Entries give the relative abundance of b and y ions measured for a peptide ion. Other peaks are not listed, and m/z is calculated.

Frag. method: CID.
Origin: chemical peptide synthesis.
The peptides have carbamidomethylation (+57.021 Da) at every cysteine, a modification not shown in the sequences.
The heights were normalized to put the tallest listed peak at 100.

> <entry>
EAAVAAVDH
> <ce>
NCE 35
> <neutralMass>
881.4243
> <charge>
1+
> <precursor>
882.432
271.104 (15) "y2"
272.124 (5) "b3"
370.172 (33) "y3"
371.193 (18) "b4"
441.209 (37) "y4"
442.230 (26) "b5"
512.246 (58) "y5"
513.267 (100) "b6"
611.315 (32) "y6"
612.335 (75) "b7"
682.352 (34) "y7"
727.362 (71) "b8"
753.389 (13) "y8"
//

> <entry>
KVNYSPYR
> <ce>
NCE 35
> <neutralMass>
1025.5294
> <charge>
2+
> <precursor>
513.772
175.119 (4) "y1"
228.171 (5) "b2"
342.214 (2) "b3"
435.235 (13) "y3"
505.277 (78) "b4"
522.267 (25) "y4"
592.309 (3) "b5"
685.330 (22) "y5"
799.373 (100) "y6"
852.425 (5) "b7"
898.442 (59) "y7"
//

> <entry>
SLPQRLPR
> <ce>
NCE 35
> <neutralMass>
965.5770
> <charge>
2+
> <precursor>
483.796
175.119 (13) "y1"
201.123 (6) "b2"
271.182 (2) "y4++"
272.172 (13) "y2"
335.211 (2) "y5++"
383.738 (100) "y6++"
385.256 (16) "y3"
426.235 (2) "b4"
440.280 (7) "y7++"
541.357 (2) "y4"
582.336 (13) "b5"
669.415 (2) "y5"
695.420 (8) "b6"
766.468 (17) "y6"
792.473 (8) "b7"
//